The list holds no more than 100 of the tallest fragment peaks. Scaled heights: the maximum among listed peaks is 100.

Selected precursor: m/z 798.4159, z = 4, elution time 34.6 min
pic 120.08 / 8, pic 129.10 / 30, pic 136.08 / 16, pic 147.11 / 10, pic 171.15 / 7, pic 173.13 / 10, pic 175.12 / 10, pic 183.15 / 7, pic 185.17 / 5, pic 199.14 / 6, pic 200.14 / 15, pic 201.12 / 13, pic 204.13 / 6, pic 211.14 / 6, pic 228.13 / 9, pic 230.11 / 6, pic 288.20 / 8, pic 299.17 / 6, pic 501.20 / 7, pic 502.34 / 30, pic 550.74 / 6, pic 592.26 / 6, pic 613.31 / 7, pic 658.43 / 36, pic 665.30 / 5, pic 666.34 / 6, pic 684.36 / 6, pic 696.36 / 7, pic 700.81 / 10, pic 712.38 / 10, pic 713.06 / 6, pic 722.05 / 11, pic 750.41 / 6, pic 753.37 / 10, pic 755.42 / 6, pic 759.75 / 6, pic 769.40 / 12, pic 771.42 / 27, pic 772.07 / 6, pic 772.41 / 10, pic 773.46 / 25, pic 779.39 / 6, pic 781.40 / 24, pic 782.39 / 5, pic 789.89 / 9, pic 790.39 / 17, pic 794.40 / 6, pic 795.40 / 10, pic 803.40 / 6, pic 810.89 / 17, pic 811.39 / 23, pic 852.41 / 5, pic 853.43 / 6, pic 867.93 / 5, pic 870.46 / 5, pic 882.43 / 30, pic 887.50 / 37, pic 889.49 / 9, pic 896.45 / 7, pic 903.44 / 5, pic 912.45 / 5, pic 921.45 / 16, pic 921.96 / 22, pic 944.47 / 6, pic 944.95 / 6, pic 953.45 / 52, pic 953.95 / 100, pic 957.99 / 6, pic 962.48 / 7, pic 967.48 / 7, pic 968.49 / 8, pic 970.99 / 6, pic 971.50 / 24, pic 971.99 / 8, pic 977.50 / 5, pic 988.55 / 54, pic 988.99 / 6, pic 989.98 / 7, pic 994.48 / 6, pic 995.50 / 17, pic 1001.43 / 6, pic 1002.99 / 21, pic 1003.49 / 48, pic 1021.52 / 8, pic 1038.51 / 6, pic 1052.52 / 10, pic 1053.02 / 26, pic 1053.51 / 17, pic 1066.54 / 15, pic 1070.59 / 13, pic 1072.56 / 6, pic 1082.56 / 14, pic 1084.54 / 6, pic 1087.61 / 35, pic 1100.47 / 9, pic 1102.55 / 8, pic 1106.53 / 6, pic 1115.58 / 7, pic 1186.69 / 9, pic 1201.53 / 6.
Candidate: STLGPKGM[Oxidation]DKM[Oxidation]LVDDLGDVVVTNDGVTILR
Assignment confidence: fairly confident, 90%
Precursor mass error: +2.6 ppm
Explained intensity: 42%
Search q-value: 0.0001
Observed mass: 3189.634 Da
Explained peaks: 175.12 is y1 | 288.20 is y2 | 502.34 is y4 | 658.43 is y6 | 773.46 is y7 | 887.50 is y8 | 988.55 is y9 | 1087.61 is y10 | 1186.69 is y11 | 753.37 is b14++ | 810.89 is b15++ | 953.45 is b18++ | 1002.99 is b19++ | 1052.52 is b20++ | 968.49 is b28+++ | 870.46 is y8-NH3 | 1070.59 is y10-NH3 | 994.48 is b19-NH3++ | 811.39 is b15++ M+1 | 953.95 is b18++ M+1 | 1003.49 is b19++ M+1

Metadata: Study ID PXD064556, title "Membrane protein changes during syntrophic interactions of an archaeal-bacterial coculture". The study covers Nitratidesulfovibrio vulgaris str. Hildenborough and Methanococcus maripaludis S2. The proteins were cleaved with trypsin. Instrument = Orbitrap Exploris 480; fragmentation = HCD.